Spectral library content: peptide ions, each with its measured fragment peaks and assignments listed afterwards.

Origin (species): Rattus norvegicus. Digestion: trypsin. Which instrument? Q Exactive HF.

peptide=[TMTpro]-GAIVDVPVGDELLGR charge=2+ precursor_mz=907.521
110.0712=8%
120.0807=8%
136.0756=5%
138.0549=23%
168.0654=8%
175.1188=6% = y1
186.0759=4%
204.0865=11%
230.1701=8%
274.0920=9%
305.2143=7% = cleaved tag
323.2250=7%
362.2356=4% = b1
366.1395=4%
388.2877=5%
404.2798=4%
433.2727=8% = b2
451.3197=9%
458.3082=4% = y4
469.1384=4%
546.3568=9% = b3
587.3510=18% = y5
645.4257=5% = b4
687.4722=4%
760.4524=25% = b5
805.5098=7%
859.5206=16% = b6
955.5199=19% = y9
1054.5880=45% = y10
1169.6169=8% = y11
1181.7356=6%
1209.7260=6%
1268.6851=9% = y12
1381.7688=6% = y13
1437.8387=7%
1565.8973=5%
1638.8959=5%
1653.9045=42%
1657.9229=44%
1814.0353=100% = parent
Posterior probability: 0.99

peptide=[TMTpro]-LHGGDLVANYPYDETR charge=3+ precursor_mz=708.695
110.0712=6% = imm(H)
136.0756=5% = imm(Y)
175.1188=3% = y1
186.0872=2% = int AN
233.1284=2%
250.1185=1%
276.1666=6% = y2
367.1358=2% = int HGGD
376.1502=2% = int PYD
392.2157=5%
405.2090=6% = y3
418.2982=9% = b1
448.7575=1%
505.1930=1% = int PYDE
520.2358=2% = y4
527.3623=3% = a2
555.3571=11% = b2
612.3784=4% = b3
669.4001=5% = b4
683.2994=5% = y5
763.3243=3% = y6-NH3
766.4174=2% = b5-H2O
780.3517=38% = y6
784.4268=100% = b5
869.5156=19% = a6
897.5106=35% = b6
943.4153=10% = y7
950.5735=2%
968.5845=7% = a7
996.5795=12% = b7
1040.4319=3% = y8-NH3
1057.4581=14% = y8
1067.6163=8% = b8
1068.4268=2%
1111.4685=5% = y9-NH3
1128.4954=26% = y9
1139.4640=2%
1181.6591=5% = b9
1210.5381=1% = y10-NH3
1227.5636=7% = y10
Posterior probability: 0.99

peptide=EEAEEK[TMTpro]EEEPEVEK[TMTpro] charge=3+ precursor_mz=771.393
195.1126=7%
199.1076=6% = int EP-CO
227.1025=12% = int EP
230.1701=4%
240.1341=7%
259.0923=4% = b2
305.2143=4% = cleaved tag
434.2567=7%
451.3197=23% = y1
562.3517=4% = y2-H2O
563.2991=13%
580.3622=33% = y2
634.3362=19%
679.4306=27% = y3
735.3846=5%
763.3789=42%
808.4730=14% = y4
864.4269=9%
874.4114=4%
887.5143=4% = y5-H2O
892.4211=60%
905.5256=100% = y5
909.4472=21%
1016.5580=5% = y6-H2O
1020.5165=11% = b6
1034.5684=8% = y6
1121.5653=4% = a7
1131.5479=21% = b7-H2O
1149.5583=23% = b7
1163.6117=7% = y7
1260.5919=4% = b8-H2O
1278.6021=22% = b8
1292.6537=5% = y8
1379.6501=6% = a9
1389.6339=4% = b9-H2O
1407.6432=23% = b9
2134.0146=4%
2152.0237=11%
2156.0364=11%
2294.1487=6%
Posterior probability: 0.99